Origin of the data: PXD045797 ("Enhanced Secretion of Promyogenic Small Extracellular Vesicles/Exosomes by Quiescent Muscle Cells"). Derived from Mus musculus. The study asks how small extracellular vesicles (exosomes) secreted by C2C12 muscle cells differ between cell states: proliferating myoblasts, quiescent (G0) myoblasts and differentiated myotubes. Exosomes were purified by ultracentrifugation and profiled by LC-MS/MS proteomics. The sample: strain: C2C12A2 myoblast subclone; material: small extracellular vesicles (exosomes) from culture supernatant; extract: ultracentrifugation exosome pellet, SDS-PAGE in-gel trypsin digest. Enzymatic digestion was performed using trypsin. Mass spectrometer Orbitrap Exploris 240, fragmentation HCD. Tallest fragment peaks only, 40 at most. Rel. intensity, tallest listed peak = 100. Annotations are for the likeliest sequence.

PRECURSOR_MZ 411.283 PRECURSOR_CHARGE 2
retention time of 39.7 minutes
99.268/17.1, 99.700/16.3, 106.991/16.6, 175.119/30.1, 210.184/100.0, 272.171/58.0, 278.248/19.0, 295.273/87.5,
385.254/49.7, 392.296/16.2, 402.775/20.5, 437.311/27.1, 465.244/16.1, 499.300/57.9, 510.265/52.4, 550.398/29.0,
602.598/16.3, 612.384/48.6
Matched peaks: y2 (272.17); y3 (385.25); y1 (175.12); b5 (550.40); b4 (437.31)
Peptide candidates:
1) LLLPLPR	80%
2) something unlisted	20%